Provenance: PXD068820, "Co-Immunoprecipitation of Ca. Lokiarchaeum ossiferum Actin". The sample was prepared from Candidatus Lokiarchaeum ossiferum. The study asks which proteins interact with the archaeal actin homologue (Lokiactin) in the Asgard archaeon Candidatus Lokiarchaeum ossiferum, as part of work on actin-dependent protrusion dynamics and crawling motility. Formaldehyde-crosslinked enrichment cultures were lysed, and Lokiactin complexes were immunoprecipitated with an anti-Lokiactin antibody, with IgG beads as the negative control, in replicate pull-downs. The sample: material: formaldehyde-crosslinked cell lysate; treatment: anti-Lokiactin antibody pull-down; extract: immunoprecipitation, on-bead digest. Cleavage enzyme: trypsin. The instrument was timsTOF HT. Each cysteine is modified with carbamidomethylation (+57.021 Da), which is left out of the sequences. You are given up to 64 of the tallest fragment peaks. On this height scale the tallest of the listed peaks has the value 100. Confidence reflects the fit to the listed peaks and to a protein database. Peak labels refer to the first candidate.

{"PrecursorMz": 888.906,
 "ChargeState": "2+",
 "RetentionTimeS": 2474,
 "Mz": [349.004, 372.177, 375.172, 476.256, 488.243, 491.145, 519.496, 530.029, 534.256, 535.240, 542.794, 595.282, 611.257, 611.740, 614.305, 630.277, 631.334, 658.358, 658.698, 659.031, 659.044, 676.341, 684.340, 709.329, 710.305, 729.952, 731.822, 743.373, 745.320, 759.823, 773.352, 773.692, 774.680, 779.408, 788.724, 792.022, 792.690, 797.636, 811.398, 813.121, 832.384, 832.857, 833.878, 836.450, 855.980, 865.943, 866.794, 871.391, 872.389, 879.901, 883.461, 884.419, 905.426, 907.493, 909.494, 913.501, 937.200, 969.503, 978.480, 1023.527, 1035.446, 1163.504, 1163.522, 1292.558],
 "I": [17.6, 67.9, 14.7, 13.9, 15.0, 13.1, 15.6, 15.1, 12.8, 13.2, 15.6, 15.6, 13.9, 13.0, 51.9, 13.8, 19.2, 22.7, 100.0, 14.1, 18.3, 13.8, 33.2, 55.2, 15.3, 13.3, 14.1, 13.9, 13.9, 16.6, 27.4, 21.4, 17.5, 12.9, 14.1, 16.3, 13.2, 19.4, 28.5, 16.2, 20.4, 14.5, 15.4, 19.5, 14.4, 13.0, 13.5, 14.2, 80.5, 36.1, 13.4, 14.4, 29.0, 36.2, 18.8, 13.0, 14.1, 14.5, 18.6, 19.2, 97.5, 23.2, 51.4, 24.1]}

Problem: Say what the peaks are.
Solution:
ion	m/z
y4	595.282
y5	709.329
y6	872.389
y7	1035.446
y8	1163.504
y9	1292.558
b3	372.177
b5	614.305
b7	905.426
precursor-H2O^2+	879.901
int. LEQY	534.256

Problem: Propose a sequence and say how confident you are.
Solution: IEELEQYYNEYQR (high)